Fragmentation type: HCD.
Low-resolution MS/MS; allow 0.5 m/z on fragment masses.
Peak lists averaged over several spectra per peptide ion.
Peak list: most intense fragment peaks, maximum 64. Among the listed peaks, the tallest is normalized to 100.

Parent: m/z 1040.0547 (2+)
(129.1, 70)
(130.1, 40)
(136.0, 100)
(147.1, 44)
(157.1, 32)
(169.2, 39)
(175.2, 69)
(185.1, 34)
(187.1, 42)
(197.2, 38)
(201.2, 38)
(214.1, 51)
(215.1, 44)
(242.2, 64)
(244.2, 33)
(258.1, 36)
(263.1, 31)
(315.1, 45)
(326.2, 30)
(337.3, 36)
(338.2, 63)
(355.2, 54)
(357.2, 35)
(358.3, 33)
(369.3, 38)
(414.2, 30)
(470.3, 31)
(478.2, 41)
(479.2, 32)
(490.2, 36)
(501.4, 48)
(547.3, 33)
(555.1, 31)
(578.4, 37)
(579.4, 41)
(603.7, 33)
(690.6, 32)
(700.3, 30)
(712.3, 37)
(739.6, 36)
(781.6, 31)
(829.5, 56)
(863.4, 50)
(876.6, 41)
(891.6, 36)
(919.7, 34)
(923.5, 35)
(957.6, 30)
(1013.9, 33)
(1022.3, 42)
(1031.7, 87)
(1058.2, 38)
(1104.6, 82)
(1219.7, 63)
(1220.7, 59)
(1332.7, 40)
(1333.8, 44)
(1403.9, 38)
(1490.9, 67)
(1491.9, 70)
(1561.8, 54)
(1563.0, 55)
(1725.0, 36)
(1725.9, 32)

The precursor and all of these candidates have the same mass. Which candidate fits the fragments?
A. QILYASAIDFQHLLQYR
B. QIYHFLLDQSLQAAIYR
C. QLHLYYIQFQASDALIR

Select A (QILYASAIDFQHLLQYR). b and y ion matches: 17 for A, 5 for B and 4 for C.

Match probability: 0.99
Fragment assignments: 136.0 (Y immonium); 157.1 (y1-H2O); 175.2 (y1); 214.1 (a2); 242.2 (b2); 337.3 (b3-H2O); 338.2 (y2); 355.2 (b3); 579.4 (y4); 781.6 (y13++); 829.5 (y6); 919.7 (y15++); 957.6 (y7); 1104.6 (y8); 1219.7 (y9); 1220.7 (y9 iso1); 1332.7 (y10); 1403.9 (y11); 1490.9 (y12); 1491.9 (y12 iso1); 1561.8 (y13); 1563.0 (y13 iso1); 1725.0 (y14); 1725.9 (y14 iso1)